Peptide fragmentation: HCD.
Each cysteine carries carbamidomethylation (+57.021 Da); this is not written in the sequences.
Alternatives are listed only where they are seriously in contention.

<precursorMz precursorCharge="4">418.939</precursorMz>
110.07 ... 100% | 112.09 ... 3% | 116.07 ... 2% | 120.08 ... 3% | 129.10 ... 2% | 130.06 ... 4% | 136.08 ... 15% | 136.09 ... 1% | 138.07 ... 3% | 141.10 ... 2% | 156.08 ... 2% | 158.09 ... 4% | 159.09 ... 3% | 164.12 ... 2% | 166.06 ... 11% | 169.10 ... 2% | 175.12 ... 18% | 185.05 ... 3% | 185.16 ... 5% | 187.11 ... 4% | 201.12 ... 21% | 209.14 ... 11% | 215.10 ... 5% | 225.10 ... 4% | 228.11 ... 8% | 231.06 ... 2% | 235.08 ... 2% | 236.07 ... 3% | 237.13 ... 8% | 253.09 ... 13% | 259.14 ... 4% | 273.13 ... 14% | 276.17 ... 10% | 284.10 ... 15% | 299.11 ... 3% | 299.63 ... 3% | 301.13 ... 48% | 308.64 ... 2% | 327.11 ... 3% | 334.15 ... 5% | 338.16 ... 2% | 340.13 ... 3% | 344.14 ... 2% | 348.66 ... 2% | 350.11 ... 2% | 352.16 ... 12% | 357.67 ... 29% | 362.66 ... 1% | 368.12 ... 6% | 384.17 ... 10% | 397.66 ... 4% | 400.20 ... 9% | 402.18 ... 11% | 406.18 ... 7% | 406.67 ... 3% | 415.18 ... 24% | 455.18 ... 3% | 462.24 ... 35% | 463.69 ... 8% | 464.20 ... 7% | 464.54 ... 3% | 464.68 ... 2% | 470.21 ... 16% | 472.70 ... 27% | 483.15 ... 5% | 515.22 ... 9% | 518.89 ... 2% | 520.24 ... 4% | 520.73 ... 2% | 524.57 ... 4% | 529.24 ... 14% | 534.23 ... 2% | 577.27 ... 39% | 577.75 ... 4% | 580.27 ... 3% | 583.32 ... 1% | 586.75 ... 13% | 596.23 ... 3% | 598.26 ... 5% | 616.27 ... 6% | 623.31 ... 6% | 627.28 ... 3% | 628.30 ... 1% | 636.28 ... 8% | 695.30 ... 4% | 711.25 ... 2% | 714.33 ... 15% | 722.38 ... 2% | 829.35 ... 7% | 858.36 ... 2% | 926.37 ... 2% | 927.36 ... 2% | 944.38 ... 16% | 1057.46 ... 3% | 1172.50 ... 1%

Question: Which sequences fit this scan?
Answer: TYHVDIN(deam)DHDWTR - secure

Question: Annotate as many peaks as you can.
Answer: immonium H at 110.07, internal YH at 301.13, y4 at 577.27, y3 at 462.24, y5 2+ at 357.67, y7 2+ at 472.70, y6 2+ at 415.18, y1 at 175.12, y7 at 944.38, y11 3+ at 470.21, y5 at 714.33, immonium Y at 136.08, internal YH-CO at 273.13, y8 2+ at 529.24, y9 2+ at 586.75, internal DH at 253.09, internal HVD at 352.16, internal HV-CO at 209.14, b3 at 402.18, y2 at 276.17, b3-H2O at 384.17, internal YHVD at 515.22, internal YHV at 400.20, y10 2+ at 636.28, y7-H2O 2+ at 463.69, internal HV at 237.13, y6 at 829.35, y6-H2O 2+ at 406.18, internal N(deam)DH at 368.12, b5 at 616.27, b5-H2O at 598.26, internal VD at 215.10, internal N(deam)DHD at 483.15, y1-NH3 at 158.09, y8-H2O 2+ at 520.24, y9-H2O 2+ at 577.75, y12 3+ at 524.57, internal VD-CO at 187.11, internal DH-CO at 225.10, y2-NH3 at 259.14, y6-NH3 2+ at 406.67, b5-H2O 2+ at 299.63, y10-H2O 2+ at 627.28, immonium R-NH3 at 112.09, y8 at 1057.46, immonium W at 159.09, y5-H2O 2+ at 348.66, b5 2+ at 308.64, y7-H2O at 926.37, y7-NH3 at 927.36, internal DIN(deam) at 344.14, internal N(deam)D at 231.06, y9 at 1172.50

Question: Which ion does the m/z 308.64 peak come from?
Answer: m/z 308.64 is labelled b5 2+, which refers to the first 5 residues (TYHVD), charge 2+.

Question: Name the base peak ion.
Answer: For m/z 110.07, the assignment is immonium H: the immonium ion of histidine.

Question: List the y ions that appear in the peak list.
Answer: y1, y2, y3, y4, y5, y6, y7, y8, y9, y10, y11 and y12.